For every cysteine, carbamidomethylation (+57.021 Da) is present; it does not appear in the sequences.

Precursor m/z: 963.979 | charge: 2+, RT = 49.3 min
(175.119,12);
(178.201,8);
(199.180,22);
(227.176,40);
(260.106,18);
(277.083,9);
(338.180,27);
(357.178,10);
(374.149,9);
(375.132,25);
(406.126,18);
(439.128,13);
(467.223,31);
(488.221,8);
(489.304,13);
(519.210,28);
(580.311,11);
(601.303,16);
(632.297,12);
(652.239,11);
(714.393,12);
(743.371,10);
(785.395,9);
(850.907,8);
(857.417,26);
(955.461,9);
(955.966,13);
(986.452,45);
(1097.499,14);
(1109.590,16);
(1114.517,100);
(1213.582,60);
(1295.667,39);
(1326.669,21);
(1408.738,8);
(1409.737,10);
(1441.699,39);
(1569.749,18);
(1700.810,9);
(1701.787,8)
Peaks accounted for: {"y8": 1114.517, "y9": 1213.582, "y7": 986.452, "b2": 227.176, "y11": 1441.699, "y3": 467.223, "y2": 338.180, "y6": 857.417, "MQD internal": 375.132, "a2": 199.180, "y10": 1326.669, "MQ internal": 260.106, "y12": 1569.749, "b5": 601.303, "y8-17": 1097.499, "precursor-17(2+) iso1": 955.966, "b6": 714.393, "y1": 175.119, "y4": 580.311, "y5": 743.371, "QDL internal": 357.178, "y12(2+)": 785.395, "precursor-17(2+)": 955.461, "y13": 1700.810, "LMQD internal": 488.221, "y13(2+)": 850.907}
ID: LLMQDLVQENYLEYR (probable, 90%)
Chemical formula: C86H135N21O27S; Intensity explained: 75%; Backbone bonds with an ion: 13 of 14; Order not shown by the fragments: none

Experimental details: Note that fragmentation was by HCD. The sample consists of synthetic peptides.